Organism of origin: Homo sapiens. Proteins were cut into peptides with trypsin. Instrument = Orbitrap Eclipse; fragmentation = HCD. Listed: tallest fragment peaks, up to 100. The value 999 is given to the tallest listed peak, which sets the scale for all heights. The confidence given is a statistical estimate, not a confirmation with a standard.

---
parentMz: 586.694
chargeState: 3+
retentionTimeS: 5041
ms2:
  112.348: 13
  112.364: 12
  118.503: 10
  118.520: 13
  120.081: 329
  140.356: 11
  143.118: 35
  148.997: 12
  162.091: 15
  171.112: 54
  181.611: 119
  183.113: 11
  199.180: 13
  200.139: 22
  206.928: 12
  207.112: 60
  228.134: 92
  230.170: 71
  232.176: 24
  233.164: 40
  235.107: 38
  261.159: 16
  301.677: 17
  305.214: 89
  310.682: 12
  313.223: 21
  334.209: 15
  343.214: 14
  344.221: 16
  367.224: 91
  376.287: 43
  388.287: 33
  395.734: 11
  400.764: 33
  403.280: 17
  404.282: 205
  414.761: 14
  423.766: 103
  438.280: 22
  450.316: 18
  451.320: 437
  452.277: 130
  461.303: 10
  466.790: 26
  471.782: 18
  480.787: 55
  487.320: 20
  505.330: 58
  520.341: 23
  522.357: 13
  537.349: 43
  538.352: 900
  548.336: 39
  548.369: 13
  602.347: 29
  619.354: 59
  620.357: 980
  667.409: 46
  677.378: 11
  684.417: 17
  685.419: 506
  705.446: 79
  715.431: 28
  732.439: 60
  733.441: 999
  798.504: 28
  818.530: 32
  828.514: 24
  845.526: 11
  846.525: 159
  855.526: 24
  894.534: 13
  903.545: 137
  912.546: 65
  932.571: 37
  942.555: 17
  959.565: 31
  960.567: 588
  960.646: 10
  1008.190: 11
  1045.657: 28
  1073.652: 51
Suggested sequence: [+304.2071]-VTDLLGGLFSK[+304.2071] (high, 99%)
Mods: a TMTpro tag on the N-terminus and a TMTpro tag on K11
Calculated mass: 1757.0584 Da
Bonds covered: 10 of 10
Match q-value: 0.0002
Protein: Mitochondrial import inner membrane translocase subunit TIM44 (TIMM44, O43615)
Residues: 283-293
Taxon: Homo sapiens
Residues the ladder does not order: none
Interpreted peaks: [(120.08, "immonium F"), (143.12, "internal-LG-28"), (171.11, "internal-LG"), (207.11, "internal-FS-28"), (228.13, "internal-LGG"), (233.16, "internal-LF-28"), (235.11, "internal-FS"), (261.16, "internal-LF"), (305.21, "tag ion"), (334.21, "y3-18^2"), (343.21, "y3^2"), (376.29, "a1"), (404.28, "b1"), (451.32, "y1"), (487.32, "b2-18"), (505.33, "b2"), (520.34, "y2-18"), (538.35, "y2"), (602.35, "b3-18"), (620.36, "b3"), (667.41, "y3-18"), (685.42, "y3"), (705.45, "a4"), (715.43, "b4-18"), (733.44, "b4"), (798.50, "y4"), (818.53, "a5"), (828.51, "b5-18"), (846.53, "b5"), (855.53, "y5"), (894.53, "y6-18"), (903.55, "b6"), (912.55, "y6"), (932.57, "a7"), (942.56, "b7-18"), (960.57, "b7"), (1045.66, "a8"), (1073.65, "b8")]